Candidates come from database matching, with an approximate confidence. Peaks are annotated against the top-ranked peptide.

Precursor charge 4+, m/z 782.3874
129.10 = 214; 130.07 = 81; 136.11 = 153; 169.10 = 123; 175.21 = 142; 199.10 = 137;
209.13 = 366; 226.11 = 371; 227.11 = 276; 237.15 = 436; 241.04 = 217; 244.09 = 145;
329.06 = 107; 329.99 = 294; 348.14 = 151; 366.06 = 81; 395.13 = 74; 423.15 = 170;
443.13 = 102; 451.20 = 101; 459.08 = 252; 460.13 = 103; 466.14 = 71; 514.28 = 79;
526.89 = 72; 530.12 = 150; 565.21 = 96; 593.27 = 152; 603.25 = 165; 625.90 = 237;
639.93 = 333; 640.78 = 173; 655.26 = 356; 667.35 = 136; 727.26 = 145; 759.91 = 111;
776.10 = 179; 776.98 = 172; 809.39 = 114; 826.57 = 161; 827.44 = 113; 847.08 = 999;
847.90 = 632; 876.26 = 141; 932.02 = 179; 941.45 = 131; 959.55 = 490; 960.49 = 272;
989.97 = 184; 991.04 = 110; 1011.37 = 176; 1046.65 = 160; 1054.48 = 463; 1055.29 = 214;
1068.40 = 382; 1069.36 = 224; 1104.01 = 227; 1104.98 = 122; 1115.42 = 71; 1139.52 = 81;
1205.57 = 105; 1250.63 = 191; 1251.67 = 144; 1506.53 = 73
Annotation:
  175.21 y1
  655.26 y7
  1250.63 y12
  625.90 y12²⁺
  847.08 y16²⁺
  565.21 y16³⁺
  959.55 y18²⁺
  639.93 y18³⁺
  329.99 b3
  459.08 b4
  530.12 b5
  241.04 b2-H2O
  460.13 b4 isotope
  1251.67 y12 isotope
Proposed peptide: [Acetyl]-SEAEAQEPEPVPQPESEPEIQKPGIAAAR - 0.90
Modifications: acetylation on the N-terminus | Elemental formula: C134H212N36O50 | Matched intensity: 31% | Residues the ladder does not order: S1-A3, Q6-V11, P12-Q13, P14-E17, P18-K22, P23-A28

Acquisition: The biological material was derived from Xenopus laevis. Sample conditions: material: egg extract; extract: biotinylated H3.3 N-terminal tail peptide pull-down, streptavidin beads. The proteins were cleaved with trypsin. Which instrument and fragmentation? Orbitrap Fusion and HCD. Fragment m/z values are accurate only to about 0.5.